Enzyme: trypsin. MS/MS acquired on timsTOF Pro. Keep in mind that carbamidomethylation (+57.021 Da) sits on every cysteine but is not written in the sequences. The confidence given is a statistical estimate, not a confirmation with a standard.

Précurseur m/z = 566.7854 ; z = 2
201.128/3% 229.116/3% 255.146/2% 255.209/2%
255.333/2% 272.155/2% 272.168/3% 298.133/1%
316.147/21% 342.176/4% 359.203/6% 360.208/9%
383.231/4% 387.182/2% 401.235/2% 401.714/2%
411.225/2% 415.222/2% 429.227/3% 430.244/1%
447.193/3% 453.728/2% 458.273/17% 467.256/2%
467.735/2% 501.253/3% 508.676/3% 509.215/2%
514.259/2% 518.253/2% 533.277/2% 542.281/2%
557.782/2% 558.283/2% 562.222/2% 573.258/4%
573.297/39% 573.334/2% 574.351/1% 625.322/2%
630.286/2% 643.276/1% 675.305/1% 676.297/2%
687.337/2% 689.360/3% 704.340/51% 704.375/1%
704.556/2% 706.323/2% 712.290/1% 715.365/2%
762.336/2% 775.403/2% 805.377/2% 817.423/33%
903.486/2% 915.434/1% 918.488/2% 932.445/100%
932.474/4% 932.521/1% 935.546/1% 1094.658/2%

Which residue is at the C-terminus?
Arginine (R)

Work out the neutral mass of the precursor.
1131.556 Da, where the mass equals 2 times (m/z − 1.00728).

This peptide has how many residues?
It has 10 residues.

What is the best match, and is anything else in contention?
1) TVDLMDVSPR: confident, 99%

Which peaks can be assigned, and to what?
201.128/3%[unassigned] 229.116/3%[int DL] 255.146/2%[y2-NH3+] 255.209/2%[unassigned]
255.333/2%[unassigned] 272.155/2%[unassigned] 272.168/3%[y2+] 298.133/1%[unassigned]
316.147/21%[b3+] 342.176/4%[y3-NH3+] 359.203/6%[y3+] 360.208/9%[unassigned]
383.231/4%[unassigned] 387.182/2%[unassigned] 401.235/2%[a4+] 401.714/2%[unassigned]
411.225/2%[b4-H2O+] 415.222/2%[unassigned] 429.227/3%[b4+] 430.244/1%[unassigned]
447.193/3%[unassigned] 453.728/2%[unassigned] 458.273/17%[y4+] 467.256/2%[unassigned]
467.735/2%[unassigned] 501.253/3%[unassigned] 508.676/3%[unassigned] 509.215/2%[unassigned]
514.259/2%[unassigned] 518.253/2%[unassigned] 533.277/2%[unassigned] 542.281/2%[unassigned]
557.782/2%[p-H2O++] 558.283/2%[p-NH3++] 562.222/2%[unassigned] 573.258/4%[unassigned]
573.297/39%[y5+] 573.334/2%[unassigned] 574.351/1%[unassigned] 625.322/2%[unassigned]
630.286/2%[unassigned] 643.276/1%[unassigned] 675.305/1%[b6+] 676.297/2%[unassigned]
687.337/2%[unassigned] 689.360/3%[unassigned] 704.340/51%[y6+] 704.375/1%[unassigned]
704.556/2%[unassigned] 706.323/2%[unassigned] 712.290/1%[unassigned] 715.365/2%[unassigned]
762.336/2%[unassigned] 775.403/2%[unassigned] 805.377/2%[unassigned] 817.423/33%[y7+]
903.486/2%[unassigned] 915.434/1%[y8-NH3+] 918.488/2%[unassigned] 932.445/100%[y8+]
932.474/4%[unassigned] 932.521/1%[unassigned] 935.546/1%[unassigned] 1094.658/2%[unassigned]

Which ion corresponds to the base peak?
The signal at m/z 932.445 corresponds to y8+, namely the last 8 residues (DLMDVSPR), charge 1+.

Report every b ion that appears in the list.
b3, b4 and b6.